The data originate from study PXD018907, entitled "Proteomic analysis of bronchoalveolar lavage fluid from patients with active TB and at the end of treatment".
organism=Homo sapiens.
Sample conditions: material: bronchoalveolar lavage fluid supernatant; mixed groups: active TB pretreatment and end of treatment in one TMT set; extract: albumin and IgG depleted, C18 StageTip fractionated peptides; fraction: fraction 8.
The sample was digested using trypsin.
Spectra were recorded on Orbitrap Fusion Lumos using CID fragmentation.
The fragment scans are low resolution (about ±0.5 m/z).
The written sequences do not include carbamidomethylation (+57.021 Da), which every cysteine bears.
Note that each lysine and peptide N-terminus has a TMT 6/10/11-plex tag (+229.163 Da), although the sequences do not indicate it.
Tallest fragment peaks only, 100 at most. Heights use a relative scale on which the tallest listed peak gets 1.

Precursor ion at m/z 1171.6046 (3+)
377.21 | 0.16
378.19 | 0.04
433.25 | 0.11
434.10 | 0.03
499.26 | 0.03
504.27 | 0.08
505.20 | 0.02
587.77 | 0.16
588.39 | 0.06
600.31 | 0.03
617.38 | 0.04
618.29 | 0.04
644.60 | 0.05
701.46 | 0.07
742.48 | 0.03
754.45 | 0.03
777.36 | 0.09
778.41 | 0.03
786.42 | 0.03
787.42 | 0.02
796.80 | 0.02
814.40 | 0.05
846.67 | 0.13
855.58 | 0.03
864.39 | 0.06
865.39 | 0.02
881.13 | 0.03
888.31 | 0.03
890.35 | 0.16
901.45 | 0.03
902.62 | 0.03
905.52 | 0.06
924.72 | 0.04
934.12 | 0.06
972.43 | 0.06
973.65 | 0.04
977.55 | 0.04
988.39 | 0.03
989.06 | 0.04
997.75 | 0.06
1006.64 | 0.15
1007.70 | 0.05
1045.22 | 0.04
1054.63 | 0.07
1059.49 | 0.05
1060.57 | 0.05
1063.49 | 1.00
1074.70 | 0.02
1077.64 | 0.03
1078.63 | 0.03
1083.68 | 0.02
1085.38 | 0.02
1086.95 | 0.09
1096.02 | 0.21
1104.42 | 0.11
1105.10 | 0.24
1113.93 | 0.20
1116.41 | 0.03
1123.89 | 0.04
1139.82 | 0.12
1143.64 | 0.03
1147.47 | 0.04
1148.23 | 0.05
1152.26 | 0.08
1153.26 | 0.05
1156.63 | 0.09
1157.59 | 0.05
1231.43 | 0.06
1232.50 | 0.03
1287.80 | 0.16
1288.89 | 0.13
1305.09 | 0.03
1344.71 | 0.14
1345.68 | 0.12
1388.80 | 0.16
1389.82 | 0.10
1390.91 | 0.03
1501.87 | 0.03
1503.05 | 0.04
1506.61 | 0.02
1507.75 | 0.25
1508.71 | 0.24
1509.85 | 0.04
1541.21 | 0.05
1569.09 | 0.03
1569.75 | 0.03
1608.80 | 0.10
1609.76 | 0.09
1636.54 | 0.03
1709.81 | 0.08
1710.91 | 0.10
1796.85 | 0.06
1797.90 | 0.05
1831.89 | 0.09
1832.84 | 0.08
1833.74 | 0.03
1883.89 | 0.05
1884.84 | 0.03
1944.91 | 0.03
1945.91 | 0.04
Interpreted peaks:
b1: 377.21
b1 13C: 378.19
y2: 433.25
y2 13C: 434.10
y3: 504.27
y3 13C: 505.20
y9²⁺: 587.77
y4: 617.38
y5: 777.36
y5 13C: 778.41
b5: 786.42
b14-H2O²⁺: 846.67
b14²⁺: 855.58
b6: 901.45
y6: 905.52
b7: 972.43
y7 or b17²⁺: 1006.64
b8: 1059.49
b18²⁺: 1063.49
y8: 1077.64
y8 13C: 1078.63
b19²⁺: 1113.93
y9-H2O: 1156.63
y9-H2O 13C: 1157.59
y10: 1287.80
y10 13C: 1288.89
b11: 1344.71
b11 13C: 1345.68
y11: 1388.80
y11 13C: 1389.82
y12: 1501.87
b12: 1507.75
b12 13C: 1508.71
b13: 1608.80
b13 13C: 1609.76
b14: 1709.81
b14 13C: 1710.91
b15: 1796.85
b15 13C: 1797.90
b16: 1883.89
b16 13C: 1884.84
Proposed peptide: FPPSQDASGDLYTTSSQLTLPATQCLAGK 99%
Calculated monoisotopic mass: 3511.7910 Da
Explained intensity: 60%
Cleavages seen: 21 of 28
Protein match: Immunoglobulin heavy constant alpha 1 (IGHA1, P01876)
Protein's organism: Homo sapiens
Stretches of unproven order: P2-Q5, G9-L11, A22-T23, G28-K29